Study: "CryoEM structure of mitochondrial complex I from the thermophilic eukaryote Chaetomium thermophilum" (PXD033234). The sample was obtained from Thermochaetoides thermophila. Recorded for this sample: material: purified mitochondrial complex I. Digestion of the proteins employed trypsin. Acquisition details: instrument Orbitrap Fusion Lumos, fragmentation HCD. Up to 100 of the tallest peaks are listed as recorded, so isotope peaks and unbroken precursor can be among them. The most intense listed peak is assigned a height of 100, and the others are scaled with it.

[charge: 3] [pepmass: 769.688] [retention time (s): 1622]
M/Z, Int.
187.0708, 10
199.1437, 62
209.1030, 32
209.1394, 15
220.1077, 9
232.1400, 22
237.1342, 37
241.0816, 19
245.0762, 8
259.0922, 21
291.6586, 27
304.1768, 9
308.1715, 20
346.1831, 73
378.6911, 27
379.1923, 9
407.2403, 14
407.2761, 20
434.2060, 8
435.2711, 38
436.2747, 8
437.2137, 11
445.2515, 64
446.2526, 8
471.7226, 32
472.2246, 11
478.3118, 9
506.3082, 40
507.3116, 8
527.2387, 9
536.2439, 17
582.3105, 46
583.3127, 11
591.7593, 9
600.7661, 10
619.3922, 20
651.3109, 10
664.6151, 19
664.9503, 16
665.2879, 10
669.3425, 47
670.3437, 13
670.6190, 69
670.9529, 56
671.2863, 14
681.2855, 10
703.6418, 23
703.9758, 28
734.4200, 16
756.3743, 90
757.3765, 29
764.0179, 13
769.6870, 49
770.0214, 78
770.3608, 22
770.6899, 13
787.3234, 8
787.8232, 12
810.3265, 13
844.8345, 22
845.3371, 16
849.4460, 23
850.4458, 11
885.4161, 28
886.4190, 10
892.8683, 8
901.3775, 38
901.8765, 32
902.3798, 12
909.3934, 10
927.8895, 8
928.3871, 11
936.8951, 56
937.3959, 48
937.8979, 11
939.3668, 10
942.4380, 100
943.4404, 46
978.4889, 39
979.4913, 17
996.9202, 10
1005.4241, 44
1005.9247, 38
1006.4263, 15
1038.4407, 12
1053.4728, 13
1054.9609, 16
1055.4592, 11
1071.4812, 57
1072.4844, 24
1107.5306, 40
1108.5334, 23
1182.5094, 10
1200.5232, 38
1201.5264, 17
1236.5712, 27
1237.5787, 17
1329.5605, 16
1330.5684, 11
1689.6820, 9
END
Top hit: VVVHALDDEEEEGESSHVNGR, 0.99
Modified residues: none | Chemical formula: C94H147N29O39 | Intensity explained: 94% | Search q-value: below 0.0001 | Protein: V-type proton ATPase subunit a (CTHT_0006730, G0RYH7) | Stretches of unproven order: G20-R21
Fragment assignments: 187.0708 internal EG, 199.1437 b2, 209.1030 internal HA, 209.1394 internal VH-CO, 232.1400 y2, 237.1342 internal VH, 241.0816 internal EE-H2O, 245.0762 internal DE, 259.0922 internal EE, 291.6586 y5²⁺, 308.1715 internal VHA, 346.1831 y3, 378.6911 y7²⁺, 379.1923 y7²⁺ M+1, 407.2403 internal VVHA, 407.2761 a4, 434.2060 y8-H2O²⁺, 435.2711 b4, 436.2747 b4 M+1, 437.2137 internal HALD, 445.2515 y4, 446.2526 y4 M+1, 471.7226 y9²⁺, 472.2246 y9²⁺ M+1, 478.3118 a5, 506.3082 b5, 507.3116 b5 M+1, 527.2387 y10-H2O²⁺, 536.2439 y10²⁺, 582.3105 y5, 583.3127 y5 M+1, 591.7593 y11-H2O²⁺, 600.7661 y11²⁺, 619.3922 b6, 669.3425 y6, 670.3437 y6 M+1, 670.6190 y18³⁺, 670.9529 y18³⁺ M+1, 671.2863 y18³⁺ M+2, 703.6418 y19³⁺, 703.9758 y19³⁺ M+1, 734.4200 b7, 756.3743 y7, 757.3765 y7 M+1, 764.0179 parent-NH3³⁺, 769.6870 parent³⁺, 770.0214 parent³⁺ M+1, 770.3608 parent³⁺ M+2, 770.6899 parent³⁺ M+3, 787.3234 y14²⁺, 787.8232 y14²⁺ M+1, 844.8345 y15²⁺, 845.3371 y15²⁺ M+1, 849.4460 b8, 850.4458 b8 M+1, 885.4161 y8, 886.4190 y8 M+1, 892.8683 y16-NH3²⁺, 901.3775 y16²⁺, 901.8765 y16²⁺ M+1, 902.3798 y16²⁺ M+2, 927.8895 y17-H2O²⁺, 928.3871 y17-NH3²⁺, 936.8951 y17²⁺, 937.3959 y17²⁺ M+1, 937.8979 y17²⁺ M+2, 942.4380 y9, 943.4404 y9 M+1, 978.4889 b9, 979.4913 b9 M+1, 996.9202 y18-NH3²⁺, 1005.4241 y18²⁺, 1005.9247 y18²⁺ M+1, 1006.4263 y18²⁺ M+2, 1053.4728 y10-H2O, 1054.9609 y19²⁺, 1055.4592 y19²⁺ M+1, 1071.4812 y10, 1072.4844 y10 M+1, 1107.5306 b10, 1108.5334 b10 M+1, 1182.5094 y11-H2O, 1200.5232 y11, 1201.5264 y11 M+1, 1236.5712 b11, 1237.5787 b11 M+1, 1329.5605 y12, 1330.5684 y12 M+1